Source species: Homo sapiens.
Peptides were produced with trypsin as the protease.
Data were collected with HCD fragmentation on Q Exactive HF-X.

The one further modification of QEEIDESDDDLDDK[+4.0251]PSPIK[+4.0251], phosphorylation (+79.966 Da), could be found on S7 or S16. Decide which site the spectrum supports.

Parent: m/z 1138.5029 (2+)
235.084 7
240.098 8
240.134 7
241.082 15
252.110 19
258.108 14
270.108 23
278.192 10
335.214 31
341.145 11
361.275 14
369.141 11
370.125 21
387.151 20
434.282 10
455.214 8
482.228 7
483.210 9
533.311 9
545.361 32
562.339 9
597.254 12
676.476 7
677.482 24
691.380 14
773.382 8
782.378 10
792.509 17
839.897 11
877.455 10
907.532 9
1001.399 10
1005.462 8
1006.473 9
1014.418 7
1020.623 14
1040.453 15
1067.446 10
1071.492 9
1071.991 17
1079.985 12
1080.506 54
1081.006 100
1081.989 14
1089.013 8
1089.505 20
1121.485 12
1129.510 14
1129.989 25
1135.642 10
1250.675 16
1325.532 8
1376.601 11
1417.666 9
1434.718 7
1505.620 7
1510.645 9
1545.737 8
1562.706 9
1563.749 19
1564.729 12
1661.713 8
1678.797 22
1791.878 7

QEEIDES[+79.9663]DDDLDDK[+4.0251]PSPIK[+4.0251], modified at S7. Take y5 at 545.361, y6 at 677.482 and y7 at 792.509: this evidence fits S7 and not S16.

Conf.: confident, 99%
Ion assignments: 240.098 is b2-H2O, 241.082 is b2-NH3, 258.108 is b2, 361.275 is y3, 369.141 is b3-H2O, 370.125 is b3-NH3, 387.151 is b3, 482.228 is b4-H2O, 483.210 is b4-NH3, 545.361 is y5, 597.254 is b5-H2O, 677.482 is y6, 782.378 is y14-H3PO4 2+, 792.509 is y7, 839.897 is y15-H3PO4 2+, 907.532 is y8, 1020.623 is y9, 1089.505 is p-H3PO4 2+, 1129.510 is p-H2O 2+, 1129.989 is p-NH3 2+, 1135.642 is y10, 1250.675 is y11, 1434.718 is y13-H3PO4, 1563.749 is y14-H3PO4, 1678.797 is y15-H3PO4, 1791.878 is y16-H3PO4